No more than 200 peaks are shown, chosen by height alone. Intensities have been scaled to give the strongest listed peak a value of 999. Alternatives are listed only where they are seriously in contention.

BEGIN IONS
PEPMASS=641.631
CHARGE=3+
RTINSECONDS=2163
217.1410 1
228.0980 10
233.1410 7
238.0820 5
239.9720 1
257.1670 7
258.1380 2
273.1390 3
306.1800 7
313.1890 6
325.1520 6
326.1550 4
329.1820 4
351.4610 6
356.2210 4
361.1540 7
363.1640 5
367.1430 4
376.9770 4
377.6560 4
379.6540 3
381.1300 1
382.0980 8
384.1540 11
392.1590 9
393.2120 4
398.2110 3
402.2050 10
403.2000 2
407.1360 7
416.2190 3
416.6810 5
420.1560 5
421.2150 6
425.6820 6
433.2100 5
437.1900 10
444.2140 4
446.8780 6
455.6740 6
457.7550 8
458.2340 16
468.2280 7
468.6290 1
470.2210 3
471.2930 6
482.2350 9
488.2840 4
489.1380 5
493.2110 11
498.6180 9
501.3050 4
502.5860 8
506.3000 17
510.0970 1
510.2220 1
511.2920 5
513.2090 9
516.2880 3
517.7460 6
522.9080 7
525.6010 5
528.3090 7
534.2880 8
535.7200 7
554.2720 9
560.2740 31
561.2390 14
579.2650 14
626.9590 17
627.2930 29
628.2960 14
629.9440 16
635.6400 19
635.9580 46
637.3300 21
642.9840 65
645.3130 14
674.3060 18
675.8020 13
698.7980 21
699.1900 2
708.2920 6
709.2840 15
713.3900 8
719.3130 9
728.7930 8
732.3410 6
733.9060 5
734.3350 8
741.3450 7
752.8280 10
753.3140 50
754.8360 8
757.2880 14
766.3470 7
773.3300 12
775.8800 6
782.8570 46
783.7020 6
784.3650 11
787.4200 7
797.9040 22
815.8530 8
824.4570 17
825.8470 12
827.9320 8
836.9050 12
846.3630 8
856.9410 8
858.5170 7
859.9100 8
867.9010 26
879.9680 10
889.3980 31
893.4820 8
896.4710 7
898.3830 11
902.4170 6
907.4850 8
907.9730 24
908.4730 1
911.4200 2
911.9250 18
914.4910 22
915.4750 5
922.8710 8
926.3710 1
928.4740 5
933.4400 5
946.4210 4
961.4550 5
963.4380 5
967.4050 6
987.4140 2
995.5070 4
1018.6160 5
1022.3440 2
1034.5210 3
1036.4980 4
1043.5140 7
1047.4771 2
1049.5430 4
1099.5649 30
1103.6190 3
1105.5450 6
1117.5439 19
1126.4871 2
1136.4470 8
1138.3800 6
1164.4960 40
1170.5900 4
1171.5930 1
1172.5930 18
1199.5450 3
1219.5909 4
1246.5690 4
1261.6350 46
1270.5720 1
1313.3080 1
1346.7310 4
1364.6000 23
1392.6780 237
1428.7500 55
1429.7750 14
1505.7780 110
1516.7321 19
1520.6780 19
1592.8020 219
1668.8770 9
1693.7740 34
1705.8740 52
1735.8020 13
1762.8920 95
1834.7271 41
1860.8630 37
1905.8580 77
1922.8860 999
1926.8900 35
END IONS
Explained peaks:
228.10: b3-18
416.22: b5
458.23: y4
511.29: b6-18
635.96: prec-17(3+)
674.31: y6
753.31: b8
782.86: y15(2+)
867.90: y17(2+)
889.40: y8
902.42: y18-18(2+)
911.42: y18(2+)
963.44: b10
1170.59: y11
1171.59: y11 iso1
1364.60: b14
1922.89: prec
Potential peptides: {"TSGLGIADPIATNDTPEGR plus a calcium ion in place of two protons (+37.947 Da), site not determined": "low"}
Precursor neutral mass: 1921.871 Da

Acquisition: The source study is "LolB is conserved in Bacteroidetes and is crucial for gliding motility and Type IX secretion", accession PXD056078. Taxon: Flavobacterium johnsoniae. The digestion used trypsin. Data acquired on timsTOF Pro.